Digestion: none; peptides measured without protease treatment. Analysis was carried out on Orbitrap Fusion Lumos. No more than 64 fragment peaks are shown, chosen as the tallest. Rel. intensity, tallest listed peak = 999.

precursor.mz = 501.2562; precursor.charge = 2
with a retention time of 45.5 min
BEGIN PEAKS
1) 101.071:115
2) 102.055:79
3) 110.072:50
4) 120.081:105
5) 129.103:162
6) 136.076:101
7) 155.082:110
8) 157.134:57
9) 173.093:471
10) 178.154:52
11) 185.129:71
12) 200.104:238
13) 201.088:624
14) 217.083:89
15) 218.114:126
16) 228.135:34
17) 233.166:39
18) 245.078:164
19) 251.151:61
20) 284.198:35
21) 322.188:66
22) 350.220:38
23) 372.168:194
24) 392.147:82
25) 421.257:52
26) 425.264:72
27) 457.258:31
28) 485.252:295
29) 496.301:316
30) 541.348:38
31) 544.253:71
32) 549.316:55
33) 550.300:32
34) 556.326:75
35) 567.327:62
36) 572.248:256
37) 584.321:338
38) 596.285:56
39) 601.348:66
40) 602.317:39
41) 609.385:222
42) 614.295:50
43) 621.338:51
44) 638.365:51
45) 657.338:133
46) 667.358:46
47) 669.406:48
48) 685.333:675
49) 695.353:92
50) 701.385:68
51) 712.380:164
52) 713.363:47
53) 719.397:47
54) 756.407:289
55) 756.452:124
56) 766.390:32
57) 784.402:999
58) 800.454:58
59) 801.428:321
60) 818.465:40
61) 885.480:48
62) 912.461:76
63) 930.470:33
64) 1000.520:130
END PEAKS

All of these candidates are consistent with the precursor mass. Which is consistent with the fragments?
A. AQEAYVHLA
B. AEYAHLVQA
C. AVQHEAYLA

Option B. Per candidate, the matched b and y ions number 3 for A, 10 for B and 2 for C.

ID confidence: almost certain, 99%
Ion assignments: y2 at 218.11 | y5 at 567.33 | y6 at 638.37 | y7 at 801.43 | y8 at 930.47 | b2 at 201.09 | b5 at 572.25 | b6 at 685.33 | b7 at 784.40 | b8 at 912.46 | y2-H2O at 200.10 | y5-NH3 at 550.30 | y6-NH3 at 621.34 | b7-H2O at 766.39 | a2 at 173.09 | a5 at 544.25 | a6 at 657.34 | a7 at 756.41 | int. VQ at 228.14 | int. HL at 251.15 | int. AHL at 322.19 | int. HLV at 350.22 | int. YAH at 372.17 | int. AHLV at 421.26 | int. YAHL at 485.25 | Imm-Q at 101.07 | Imm-E at 102.06 | Imm-H at 110.07 | Imm-Y at 136.08